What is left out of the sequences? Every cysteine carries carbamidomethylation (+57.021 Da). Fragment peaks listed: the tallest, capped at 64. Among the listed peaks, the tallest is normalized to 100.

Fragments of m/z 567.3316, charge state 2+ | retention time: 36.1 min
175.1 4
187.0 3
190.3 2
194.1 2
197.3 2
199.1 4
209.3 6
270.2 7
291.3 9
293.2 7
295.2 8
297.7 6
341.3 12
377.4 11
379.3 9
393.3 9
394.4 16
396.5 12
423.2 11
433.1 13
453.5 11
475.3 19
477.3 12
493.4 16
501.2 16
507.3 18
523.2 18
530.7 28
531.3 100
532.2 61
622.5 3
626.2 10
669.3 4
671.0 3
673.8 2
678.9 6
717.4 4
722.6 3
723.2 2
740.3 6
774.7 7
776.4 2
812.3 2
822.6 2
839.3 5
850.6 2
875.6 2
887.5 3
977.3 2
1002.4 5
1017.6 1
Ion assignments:
295.2,y2 +YL
850.6,y7
626.2,b6
740.3,b7 +N
394.4,y3 or b4-H2O
Candidates:
* GILQTLNVYL - medium, 80%
Measured neutral mass: 1132.649 Da

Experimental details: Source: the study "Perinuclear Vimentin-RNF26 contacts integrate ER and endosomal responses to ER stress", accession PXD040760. The sample under study is from Homo sapiens. Proteins were subjected to digestion with trypsin. Note that the data were acquired on LTQ FT Ultra with CID fragmentation. Fragment m/z values are accurate only to about 0.5.